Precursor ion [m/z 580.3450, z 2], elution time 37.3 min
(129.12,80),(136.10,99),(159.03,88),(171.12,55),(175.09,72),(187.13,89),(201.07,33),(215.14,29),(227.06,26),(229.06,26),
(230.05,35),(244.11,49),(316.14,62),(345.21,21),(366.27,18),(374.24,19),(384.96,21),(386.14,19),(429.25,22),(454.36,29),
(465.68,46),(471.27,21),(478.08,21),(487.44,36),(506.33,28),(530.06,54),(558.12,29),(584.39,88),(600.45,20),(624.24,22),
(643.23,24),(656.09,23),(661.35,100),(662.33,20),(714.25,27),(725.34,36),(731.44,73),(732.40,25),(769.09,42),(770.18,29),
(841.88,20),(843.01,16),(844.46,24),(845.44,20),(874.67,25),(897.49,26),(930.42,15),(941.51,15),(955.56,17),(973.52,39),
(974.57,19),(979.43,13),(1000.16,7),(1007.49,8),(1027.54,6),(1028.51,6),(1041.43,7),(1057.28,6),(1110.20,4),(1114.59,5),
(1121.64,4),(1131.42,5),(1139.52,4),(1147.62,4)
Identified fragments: 187.13 (b2) | 584.39 (y5) | 159.03 (a2) | 731.44 (y6) | 175.09 (y1) | 316.14 (b3) | 973.52 (y8) | 487.44 (y4 or y8++) | 229.06 (y2-NH3) | 897.49 (b8-NH3) | 732.40 (y6 M+1) | 844.46 (y7) | 429.25 (b4) | 374.24 (y3) | 974.57 (y8 M+1) | 366.27 (y6++) | 955.56 (y8-H2O)
Top candidate: SVEIFPLKAR
Match confidence: 99%
Chemical formula: C54H90N14O14
Theoretical neutral mass: 1158.6761 Da
Precursor error: -0.6 ppm
Bonds covered: 6 of 9
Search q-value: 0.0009
Protein's organism: Mus musculus

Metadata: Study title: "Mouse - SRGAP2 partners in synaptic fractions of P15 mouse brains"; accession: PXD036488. The sample is from Mus musculus. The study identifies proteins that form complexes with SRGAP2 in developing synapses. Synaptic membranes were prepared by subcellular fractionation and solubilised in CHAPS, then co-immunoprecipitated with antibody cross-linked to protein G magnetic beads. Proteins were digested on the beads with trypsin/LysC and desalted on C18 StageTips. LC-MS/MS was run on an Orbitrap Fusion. Experimental condition: strain: Swiss; material: brain synaptic membrane fraction; time: postnatal day 15; extract: co-immunoprecipitation, on-bead tryptic digest. The digest was prepared with trypsin. Spectra from Orbitrap Fusion, fragmentation method HCD. Fragments were measured at unit resolution, so match them within 0.5 m/z.